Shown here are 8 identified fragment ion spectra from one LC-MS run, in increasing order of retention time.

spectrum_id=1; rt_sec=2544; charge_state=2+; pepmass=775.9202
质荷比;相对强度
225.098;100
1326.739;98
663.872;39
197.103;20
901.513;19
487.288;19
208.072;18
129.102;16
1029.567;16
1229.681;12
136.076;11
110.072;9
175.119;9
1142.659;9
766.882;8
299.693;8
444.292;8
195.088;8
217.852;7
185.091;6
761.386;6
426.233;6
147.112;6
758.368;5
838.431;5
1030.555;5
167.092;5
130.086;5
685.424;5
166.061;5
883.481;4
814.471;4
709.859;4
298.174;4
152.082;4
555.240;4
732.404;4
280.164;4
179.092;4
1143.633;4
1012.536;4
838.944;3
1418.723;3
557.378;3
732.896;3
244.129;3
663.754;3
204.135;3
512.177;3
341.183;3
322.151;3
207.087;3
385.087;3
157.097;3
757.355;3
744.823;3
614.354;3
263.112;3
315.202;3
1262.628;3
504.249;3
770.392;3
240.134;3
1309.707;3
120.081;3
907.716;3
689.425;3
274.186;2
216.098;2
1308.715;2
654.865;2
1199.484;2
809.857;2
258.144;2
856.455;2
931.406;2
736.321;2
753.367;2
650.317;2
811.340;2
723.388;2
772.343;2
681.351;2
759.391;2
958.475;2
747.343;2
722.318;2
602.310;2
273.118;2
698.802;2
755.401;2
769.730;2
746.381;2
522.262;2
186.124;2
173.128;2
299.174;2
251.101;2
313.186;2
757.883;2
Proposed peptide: SHPSLQSEQIGIVR
Match probability: 0.99
PTMs: none | Cleavages seen: 12 of 13 | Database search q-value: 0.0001 | Protein's organism: Mus musculus
Identified fragments:
- 225.10: b2
- 1326.74: y12
- 663.87: y12(2+)
- 197.10: a2
- 901.51: y8
- 1029.57: y9
- 1229.68: y11
- 110.07: immonium H
- 175.12: y1
- 1142.66: y10
- 444.29: y4
- 185.09: internal-PS
- 426.23: internal-PSLQ
- 685.42: y6
- 814.47: y7
- 298.17: internal-PSL
- 732.40: y13(2+)
- 280.16: internal-PSL-H2O
- 1012.54: y9-NH3
- 557.38: y5
- 322.15: b3
- 207.09: b2-H2O
- 157.10: internal-PS-CO
- 504.25: b5-H2O
- 1309.71: y12-NH3
- 274.19: y2
- 216.10: internal-QS
- 1308.72: y12-H2O
- 654.87: y12-H2O(2+)
- 650.32: b6
- 723.39: y13-H2O(2+)
- 522.26: b5

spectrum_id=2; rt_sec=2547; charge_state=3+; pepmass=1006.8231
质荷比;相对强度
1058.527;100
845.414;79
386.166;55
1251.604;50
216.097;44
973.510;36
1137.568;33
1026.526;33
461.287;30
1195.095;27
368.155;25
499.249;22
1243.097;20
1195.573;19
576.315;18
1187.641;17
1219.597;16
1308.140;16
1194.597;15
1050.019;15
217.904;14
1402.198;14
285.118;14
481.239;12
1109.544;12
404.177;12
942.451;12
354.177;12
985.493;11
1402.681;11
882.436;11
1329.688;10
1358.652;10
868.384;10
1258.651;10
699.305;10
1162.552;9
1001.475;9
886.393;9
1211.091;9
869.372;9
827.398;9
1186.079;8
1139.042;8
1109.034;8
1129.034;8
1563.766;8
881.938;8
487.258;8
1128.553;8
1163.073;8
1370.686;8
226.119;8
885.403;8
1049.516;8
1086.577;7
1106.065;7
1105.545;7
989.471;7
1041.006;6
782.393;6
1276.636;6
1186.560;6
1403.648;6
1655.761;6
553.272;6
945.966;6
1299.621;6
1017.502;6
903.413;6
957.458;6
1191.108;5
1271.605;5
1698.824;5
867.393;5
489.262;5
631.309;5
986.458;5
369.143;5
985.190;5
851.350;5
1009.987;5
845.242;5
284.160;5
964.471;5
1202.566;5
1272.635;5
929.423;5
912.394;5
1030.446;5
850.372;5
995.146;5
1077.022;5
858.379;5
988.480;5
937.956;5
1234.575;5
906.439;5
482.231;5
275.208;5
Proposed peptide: NTSTINNGTPQQAQSM[Oxidation]AATIKPGDDWKK
Match probability: 0.99
PTMs: oxidation on M16 | Cleavages seen: 19 of 27 | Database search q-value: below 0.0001 | Protein's organism: Mus musculus
Identified fragments:
- 1058.53: y19(2+)
- 845.41: y7
- 386.17: b4-H2O
- 1251.60: y23(2+)
- 216.10: b2
- 973.51: y8
- 1137.57: y21(2+)
- 1026.53: y19-CH4SO(2+)
- 461.29: y3
- 1195.10: y22(2+)+i
- 499.25: b5-H2O
- 1243.10: y23-NH3(2+)
- 576.32: y4
- 1187.64: y10
- 1219.60: y23-CH4SO(2+)
- 1308.14: y24(2+)
- 1194.60: y22(2+)
- 1050.02: y19-NH3(2+)
- 1402.20: y26(2+)
- 285.12: b3-H2O
- 1109.54: y20(2+)+i
- 404.18: b4
- 354.18: internal-PQQ
- 985.49: p-CH4SO(3+)
- 882.44: y16(2+)+i
- 1358.65: y25(2+)
- 699.31: internal-PGDDWK
- 1001.48: y18-NH3(2+)
- 886.39: b9-NH3
- 827.40: y7-H2O
- 1186.08: y22-NH3(2+)
- 1109.03: y20(2+)
- 1129.03: y21-NH3(2+)
- 1563.77: y14
- 881.94: y16(2+)
- 487.26: y8(2+)
- 1128.55: y21-H2O(2+)
- 226.12: internal-PQ
- 885.40: b9-H2O
- 1049.52: y19-H2O(2+)
- 1086.58: y9
- 782.39: y14(2+)
- 553.27: internal-PQQAQ
- 945.97: y17(2+)
- 1299.62: y24-NH3(2+)
- 903.41: b9
- 631.31: b6
- 1009.99: y18(2+)
- 275.21: y2

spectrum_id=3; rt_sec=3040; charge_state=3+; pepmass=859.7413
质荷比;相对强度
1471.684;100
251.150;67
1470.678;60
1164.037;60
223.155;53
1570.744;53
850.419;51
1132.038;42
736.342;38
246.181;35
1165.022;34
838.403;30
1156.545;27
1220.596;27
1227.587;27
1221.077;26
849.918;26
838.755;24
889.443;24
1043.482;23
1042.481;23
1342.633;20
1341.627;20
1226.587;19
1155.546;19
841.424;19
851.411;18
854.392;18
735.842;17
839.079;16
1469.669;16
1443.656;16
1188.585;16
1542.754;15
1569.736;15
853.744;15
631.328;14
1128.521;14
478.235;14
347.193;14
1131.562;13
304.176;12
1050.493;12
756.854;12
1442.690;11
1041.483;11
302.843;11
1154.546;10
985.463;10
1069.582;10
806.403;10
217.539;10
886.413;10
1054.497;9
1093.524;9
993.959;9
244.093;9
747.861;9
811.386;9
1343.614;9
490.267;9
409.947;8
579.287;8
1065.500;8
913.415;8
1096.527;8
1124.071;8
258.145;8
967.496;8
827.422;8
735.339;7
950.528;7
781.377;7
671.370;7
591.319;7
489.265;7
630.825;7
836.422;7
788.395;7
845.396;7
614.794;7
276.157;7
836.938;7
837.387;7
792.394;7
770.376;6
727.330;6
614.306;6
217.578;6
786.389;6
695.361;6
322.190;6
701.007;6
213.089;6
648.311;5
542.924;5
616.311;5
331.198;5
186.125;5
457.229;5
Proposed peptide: HLAAENRLTEM[Oxidation]ETMQSQLMAEK
Match probability: 0.85
Alternative assignments: anything else (0.15)
PTMs: oxidation on M11 | Cleavages seen: 10 of 21 | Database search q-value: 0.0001 | Protein's organism: Mus musculus
Identified fragments:
- 251.15: b2
- 1164.04: y20(2+)
- 223.16: a2
- 1132.04: y20-CH4SO(2+)
- 1220.60: y21(2+)
- 1155.55: y20-NH3(2+)
- 1188.59: y21-CH4SO(2+)
- 853.74: p-H2O(3+)
- 1128.52: y19(2+)
- 478.24: y4
- 347.19: y3
- 304.18: b3-H2O
- 1050.49: b18(2+)
- 756.85: b13(2+)
- 1041.48: b18-H2O(2+)
- 806.40: y7
- 886.41: b15(2+)
- 993.96: b17(2+)
- 747.86: b13-H2O(2+)
- 1065.50: y9
- 1096.53: y19-CH4SO(2+)
- 258.15: y2-H2O
- 591.32: y5
- 788.40: y7-H2O
- 276.16: y2
- 322.19: b3
- 648.31: y11(2+)

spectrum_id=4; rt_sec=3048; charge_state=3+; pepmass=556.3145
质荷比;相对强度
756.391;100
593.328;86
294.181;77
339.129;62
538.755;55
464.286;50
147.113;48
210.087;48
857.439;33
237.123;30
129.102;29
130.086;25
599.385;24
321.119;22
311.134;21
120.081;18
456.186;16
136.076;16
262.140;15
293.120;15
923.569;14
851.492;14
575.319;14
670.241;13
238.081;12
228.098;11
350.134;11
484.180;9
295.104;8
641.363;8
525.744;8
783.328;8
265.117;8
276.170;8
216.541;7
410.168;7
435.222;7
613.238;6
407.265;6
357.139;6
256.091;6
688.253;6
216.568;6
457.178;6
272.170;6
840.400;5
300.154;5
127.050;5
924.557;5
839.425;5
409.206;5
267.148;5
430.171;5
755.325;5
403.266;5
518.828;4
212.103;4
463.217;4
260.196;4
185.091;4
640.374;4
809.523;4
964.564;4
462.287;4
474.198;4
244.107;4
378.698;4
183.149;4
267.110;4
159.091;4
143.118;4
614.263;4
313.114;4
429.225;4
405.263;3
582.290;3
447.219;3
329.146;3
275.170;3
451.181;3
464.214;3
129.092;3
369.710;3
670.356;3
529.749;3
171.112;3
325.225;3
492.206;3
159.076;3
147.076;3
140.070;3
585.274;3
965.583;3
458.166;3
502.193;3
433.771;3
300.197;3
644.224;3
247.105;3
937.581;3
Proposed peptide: QTGTGWIGGPLPVKQK
Match probability: 0.90
PTMs: none | Cleavages seen: 9 of 15 | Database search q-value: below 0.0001 | Protein's organism: Mus musculus
Identified fragments:
- 147.11: y1
- 129.10: y1-H2O
- 130.09: y1-NH3
- 599.39: y5
- 923.57: y9
- 840.40: b9-H2O
- 403.27: y3
- 518.83: y10(2+)
- 212.10: b2-H2O
- 640.37: y12(2+)
- 809.52: y7
- 462.29: y9(2+)
- 159.09: immonium W
- 405.26: y7(2+)
- 275.17: y2
- 433.77: y8(2+)
- 300.20: y5(2+)

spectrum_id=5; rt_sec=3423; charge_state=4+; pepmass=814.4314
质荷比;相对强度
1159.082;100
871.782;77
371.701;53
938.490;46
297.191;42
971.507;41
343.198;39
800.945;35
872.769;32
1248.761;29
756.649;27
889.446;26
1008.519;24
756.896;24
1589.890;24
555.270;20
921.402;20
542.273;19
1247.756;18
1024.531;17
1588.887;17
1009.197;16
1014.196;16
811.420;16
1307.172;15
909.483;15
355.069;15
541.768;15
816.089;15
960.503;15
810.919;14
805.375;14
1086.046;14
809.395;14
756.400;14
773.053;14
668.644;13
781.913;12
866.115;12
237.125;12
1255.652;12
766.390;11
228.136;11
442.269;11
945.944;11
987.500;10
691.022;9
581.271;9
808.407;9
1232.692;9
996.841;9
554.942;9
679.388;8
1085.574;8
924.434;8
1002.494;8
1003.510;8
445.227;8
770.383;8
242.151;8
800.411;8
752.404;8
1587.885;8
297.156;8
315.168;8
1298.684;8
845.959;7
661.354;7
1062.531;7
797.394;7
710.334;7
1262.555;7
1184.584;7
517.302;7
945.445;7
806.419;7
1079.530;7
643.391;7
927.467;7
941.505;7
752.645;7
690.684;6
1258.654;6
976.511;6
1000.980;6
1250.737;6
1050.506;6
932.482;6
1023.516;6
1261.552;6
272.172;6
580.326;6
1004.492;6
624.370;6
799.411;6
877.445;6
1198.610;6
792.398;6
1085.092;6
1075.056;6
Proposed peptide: TLQVSLPAKPANDNDEFEKQRTAAIAEVAK
Match probability: 0.90
PTMs: none | Cleavages seen: 11 of 29 | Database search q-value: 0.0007 | Protein's organism: Mus musculus
Identified fragments:
- 1159.08: y21(2+)
- 871.78: y24(3+)
- 938.49: y26(3+)
- 297.19: internal-PAK
- 971.51: y27(3+)
- 343.20: b3
- 1014.20: y28(3+)
- 1307.17: y24(2+)
- 909.48: y25(3+)
- 960.50: y17(2+)
- 773.05: y21(3+)
- 442.27: b4
- 1085.57: p(3+)
- 297.16: internal-QVS-H2O
- 315.17: internal-QVS
- 845.96: y15(2+)
- 517.30: y5
- 643.39: y12(2+)
- 1258.65: y23(2+)
- 624.37: b6-H2O

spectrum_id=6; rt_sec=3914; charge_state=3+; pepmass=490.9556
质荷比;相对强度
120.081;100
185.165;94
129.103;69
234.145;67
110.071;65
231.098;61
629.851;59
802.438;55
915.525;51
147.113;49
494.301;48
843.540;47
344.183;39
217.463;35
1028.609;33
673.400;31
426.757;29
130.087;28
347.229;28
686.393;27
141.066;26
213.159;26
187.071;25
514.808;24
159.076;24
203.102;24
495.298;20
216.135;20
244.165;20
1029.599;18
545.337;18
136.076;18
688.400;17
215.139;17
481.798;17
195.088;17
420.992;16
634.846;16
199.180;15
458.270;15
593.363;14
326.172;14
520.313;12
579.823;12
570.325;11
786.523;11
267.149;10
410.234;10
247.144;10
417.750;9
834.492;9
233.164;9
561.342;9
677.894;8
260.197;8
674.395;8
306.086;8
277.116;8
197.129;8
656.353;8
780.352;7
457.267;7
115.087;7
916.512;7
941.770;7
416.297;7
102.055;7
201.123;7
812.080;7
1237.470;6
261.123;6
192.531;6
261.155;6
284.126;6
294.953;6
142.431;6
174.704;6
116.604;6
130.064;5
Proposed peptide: VLTELLEQERLK
Match probability: 0.99
PTMs: none | Cleavages seen: 10 of 11 | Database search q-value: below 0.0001 | Protein's organism: Mus musculus
Identified fragments:
- 185.17: a2
- 129.10: y1-H2O
- 629.85: y10(2+)
- 802.44: y6
- 915.53: y7
- 147.11: y1
- 344.18: internal-LTE
- 1028.61: y8
- 673.40: y5
- 130.09: y1-NH3
- 686.39: y11(2+)
- 213.16: b2
- 514.81: y8(2+)
- 545.34: y4
- 458.27: y7(2+)
- 326.17: internal-LTE-H2O
- 570.33: y9-H2O(2+)
- 260.20: y2
- 457.27: internal-LTEL
- 416.30: y3
- 102.06: immonium E

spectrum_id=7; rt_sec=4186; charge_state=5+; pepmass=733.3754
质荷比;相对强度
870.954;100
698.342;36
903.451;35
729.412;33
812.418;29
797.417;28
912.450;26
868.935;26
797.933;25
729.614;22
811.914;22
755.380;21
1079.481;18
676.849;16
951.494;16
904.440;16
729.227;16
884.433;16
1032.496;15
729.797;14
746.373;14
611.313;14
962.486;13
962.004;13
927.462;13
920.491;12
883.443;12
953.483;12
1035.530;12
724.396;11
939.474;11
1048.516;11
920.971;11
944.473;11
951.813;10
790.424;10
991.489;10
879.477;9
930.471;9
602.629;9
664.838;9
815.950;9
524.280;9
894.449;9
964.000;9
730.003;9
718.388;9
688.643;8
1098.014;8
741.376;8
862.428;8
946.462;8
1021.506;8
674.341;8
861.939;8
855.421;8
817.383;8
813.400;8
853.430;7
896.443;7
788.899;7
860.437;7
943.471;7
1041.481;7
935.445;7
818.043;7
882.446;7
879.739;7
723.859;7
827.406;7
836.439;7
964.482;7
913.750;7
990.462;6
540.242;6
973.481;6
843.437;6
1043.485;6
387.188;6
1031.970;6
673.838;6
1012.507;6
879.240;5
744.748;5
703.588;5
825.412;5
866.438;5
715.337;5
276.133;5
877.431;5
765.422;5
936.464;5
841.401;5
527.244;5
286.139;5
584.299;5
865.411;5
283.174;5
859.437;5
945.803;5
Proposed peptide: GRPEQLGSPLHSSYLNSVFQLQRGEALSSSVYR
Match probability: 0.90
PTMs: none | Cleavages seen: 13 of 32 | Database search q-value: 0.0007 | Protein's organism: Mus musculus
Identified fragments:
- 870.95: y15(2+)
- 698.34: y6
- 903.45: b17-H2O(2+)
- 812.42: b15(2+)+i
- 797.42: y14(2+)
- 912.45: b17(2+)
- 868.94: b16(2+)
- 811.91: b15(2+)
- 755.38: b14(2+)
- 676.85: y12(2+)
- 951.49: b26(3+)
- 746.37: b14-H2O(2+)
- 611.31: y5
- 920.49: y16(2+)
- 953.48: b18-NH3(2+)
- 1035.53: b19(2+)
- 724.40: y13-H2O(2+)
- 664.84: b13-H2O(2+)
- 524.28: y4
- 964.00: y17(2+)
- 862.43: y15-NH3(2+)
- 674.34: b13(2+)+i
- 861.94: y15-H2O(2+)
- 788.90: y14-NH3(2+)
- 860.44: b16-NH3(2+)
- 673.84: b13(2+)
- 1012.51: y18-NH3(2+)
- 825.41: b8
- 276.13: b5-NH3(2+)

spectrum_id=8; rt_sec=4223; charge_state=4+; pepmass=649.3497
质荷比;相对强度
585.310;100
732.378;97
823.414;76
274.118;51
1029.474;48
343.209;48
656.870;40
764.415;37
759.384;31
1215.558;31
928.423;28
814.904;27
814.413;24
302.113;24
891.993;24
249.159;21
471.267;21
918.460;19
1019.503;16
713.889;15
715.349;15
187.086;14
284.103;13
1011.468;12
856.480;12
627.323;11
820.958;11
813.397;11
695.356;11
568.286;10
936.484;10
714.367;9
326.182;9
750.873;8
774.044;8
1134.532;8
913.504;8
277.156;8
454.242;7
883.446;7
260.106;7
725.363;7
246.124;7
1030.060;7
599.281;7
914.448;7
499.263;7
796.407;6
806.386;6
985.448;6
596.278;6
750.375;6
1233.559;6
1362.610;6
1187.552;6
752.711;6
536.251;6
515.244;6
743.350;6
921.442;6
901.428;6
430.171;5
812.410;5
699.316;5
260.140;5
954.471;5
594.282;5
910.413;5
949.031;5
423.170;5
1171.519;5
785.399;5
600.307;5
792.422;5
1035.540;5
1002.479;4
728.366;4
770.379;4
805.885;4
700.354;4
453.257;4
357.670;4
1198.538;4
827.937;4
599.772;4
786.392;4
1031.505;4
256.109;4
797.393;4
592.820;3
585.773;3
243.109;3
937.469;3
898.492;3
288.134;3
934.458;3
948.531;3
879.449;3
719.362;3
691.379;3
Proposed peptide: YIMQYIAAITNPSQRAEIERVK
Match probability: 0.90
PTMs: none | Cleavages seen: 9 of 21 | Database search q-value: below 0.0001 | Protein's organism: Mus musculus
Identified fragments:
- 656.87: y11(2+)
- 764.42: y13(2+)
- 891.99: y16(2+)
- 249.16: a2
- 713.89: y12(2+)
- 856.48: y15(2+)
- 820.96: y14(2+)
- 277.16: b2
- 883.45: b7
- 1030.06: y18(2+)
- 536.25: b4
- 812.41: b6
- 699.32: b5
- 954.47: b8
- 949.03: y17(2+)+i
- 948.53: y17(2+)

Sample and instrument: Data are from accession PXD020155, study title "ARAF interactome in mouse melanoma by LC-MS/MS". Material from Mus musculus was analysed. Recorded for this sample: strain: NRAS-mutated mouse melanoma cells; material: cultured melanoma cells; medium: HAM F-12 with 10% fetal bovine serum; extract: anti-ARAF immunoprecipitation, on-bead tryptic digest. Digest: trypsin. The instrument was Q Exactive HF-X, and the fragmentation method was HCD.